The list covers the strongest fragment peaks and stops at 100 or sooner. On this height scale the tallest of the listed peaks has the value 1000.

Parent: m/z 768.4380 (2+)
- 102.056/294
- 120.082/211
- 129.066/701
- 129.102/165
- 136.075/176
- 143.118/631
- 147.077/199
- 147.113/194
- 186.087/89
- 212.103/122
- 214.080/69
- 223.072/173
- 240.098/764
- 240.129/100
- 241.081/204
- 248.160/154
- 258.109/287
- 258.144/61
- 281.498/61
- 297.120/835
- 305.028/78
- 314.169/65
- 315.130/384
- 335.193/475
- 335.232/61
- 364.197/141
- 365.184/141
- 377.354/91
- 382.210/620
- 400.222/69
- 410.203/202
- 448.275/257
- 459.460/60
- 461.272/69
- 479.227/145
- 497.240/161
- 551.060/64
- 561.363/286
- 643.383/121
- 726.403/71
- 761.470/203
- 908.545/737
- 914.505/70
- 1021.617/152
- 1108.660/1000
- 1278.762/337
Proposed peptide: EQGISIFSILLSTK [high, 99%]
Modifications: none
Formula: C70H118N16O22
Precursor mass error: +0.5 ppm
Explained intensity: 65%
Protein match: Putative Na(+)/H(+) antiporter YjbQ (cpaA, O31615)
Location: 510-523
Taxon: Bacillus subtilis
Precursor neutral mass: 1534.861 Da
Fragment matches:
1108.660	y(10)
297.120	b(3)-H2O
240.098	b(2)-H2O
908.545	y(8)
335.193	y(3)
315.130	b(3)
1278.762	y(12)
102.056	a(1)
258.109	b(2)
561.363	y(5)
448.275	y(4)
120.082	Imm-F
241.081	b(2)-NH3
761.470	y(7)
410.203	b(4)-H2O
147.113	y(1)
129.102	y(1)-H2O
497.240	b(5)-H2O
248.160	y(2)
1021.617	y(9)
186.087	int. QG
461.272	int. ISIF
258.144	int. GIS

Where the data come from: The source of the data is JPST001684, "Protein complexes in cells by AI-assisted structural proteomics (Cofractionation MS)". Sample origin: Bacillus subtilis subsp. subtilis str. 168. Sample conditions: strain: 168. The protease here was trypsin. The instrument used was Q Exactive.